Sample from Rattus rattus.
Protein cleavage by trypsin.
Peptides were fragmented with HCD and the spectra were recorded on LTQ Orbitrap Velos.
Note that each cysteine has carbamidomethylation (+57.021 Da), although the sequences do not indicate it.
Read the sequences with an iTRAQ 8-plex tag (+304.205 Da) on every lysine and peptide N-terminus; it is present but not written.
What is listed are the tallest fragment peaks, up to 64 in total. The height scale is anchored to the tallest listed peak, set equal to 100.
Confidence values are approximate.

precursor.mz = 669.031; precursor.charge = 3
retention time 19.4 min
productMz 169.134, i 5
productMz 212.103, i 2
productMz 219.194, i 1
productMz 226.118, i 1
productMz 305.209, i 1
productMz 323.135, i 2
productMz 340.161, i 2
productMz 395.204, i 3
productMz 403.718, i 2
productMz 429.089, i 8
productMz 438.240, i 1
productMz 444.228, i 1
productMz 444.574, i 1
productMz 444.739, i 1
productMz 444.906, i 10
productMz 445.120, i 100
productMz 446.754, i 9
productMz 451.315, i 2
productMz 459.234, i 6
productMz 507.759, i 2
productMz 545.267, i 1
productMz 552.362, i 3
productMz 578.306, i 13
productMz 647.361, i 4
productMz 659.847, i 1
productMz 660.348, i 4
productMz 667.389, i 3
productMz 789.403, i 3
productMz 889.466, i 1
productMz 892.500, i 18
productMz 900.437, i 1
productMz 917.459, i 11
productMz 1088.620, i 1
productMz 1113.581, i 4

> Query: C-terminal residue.
K, that is, lysine.

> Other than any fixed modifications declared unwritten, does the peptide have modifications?
No, none.

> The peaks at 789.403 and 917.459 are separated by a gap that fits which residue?
The observed gap, 128.056, agrees with the residue mass of glutamine (Q), 128.059.

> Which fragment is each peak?
305.21 (cleaved tag), 340.16 (internal-PNQ), 438.24 (y5-NH3 2+), 446.75 (y5 2+), 451.32 (y1), 552.36 (y2), 578.31 (b3), 667.39 (y3), 789.40 (b5), 889.47 (a6), 892.50 (y5), 900.44 (b6-NH3), 917.46 (b6), 1088.62 (y7), 1113.58 (b8)

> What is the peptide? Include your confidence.
TGDPNQPVPQDTK
Posterior probability: 0.99
Close rivals: none

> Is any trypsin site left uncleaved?
No.

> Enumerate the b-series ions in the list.
b3, b5, b6 and b8.

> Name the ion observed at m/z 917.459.
Identity of m/z 917.459: b6 - the first 6 residues (TGDPNQ), charge 1+.

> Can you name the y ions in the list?
y1, y2, y3, y5 and y7.